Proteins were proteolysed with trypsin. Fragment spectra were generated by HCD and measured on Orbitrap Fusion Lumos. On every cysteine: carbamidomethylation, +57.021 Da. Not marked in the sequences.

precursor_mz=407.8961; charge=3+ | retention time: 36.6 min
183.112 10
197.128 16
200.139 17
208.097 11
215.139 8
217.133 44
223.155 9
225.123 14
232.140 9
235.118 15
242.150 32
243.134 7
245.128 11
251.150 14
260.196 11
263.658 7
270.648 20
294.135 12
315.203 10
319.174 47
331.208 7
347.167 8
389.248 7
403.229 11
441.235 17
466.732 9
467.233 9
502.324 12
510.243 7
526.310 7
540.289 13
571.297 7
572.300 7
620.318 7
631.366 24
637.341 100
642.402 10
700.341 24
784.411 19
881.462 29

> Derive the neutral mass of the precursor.
1220.666 Da, i.e. (m/z − 1.00728) × 3.

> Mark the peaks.
403.229 is y3 +VER; 540.289 is y4 +H; 270.648 is y4(2+); 637.341 is y5 +P; 319.174 is y5(2+); 784.411 is y6 +F; 881.462 is y7 +P; 441.235 is y7(2+); 242.150 is b2 +LQ; 620.318 is y5-NH3; 225.123 is b2-NH3; 197.128 is int. VP; 217.133 is int. PF-CO; 235.118 is int. PH; 245.128 is int. PF

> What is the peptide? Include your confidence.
{"LQVPFPHVER": 0.99}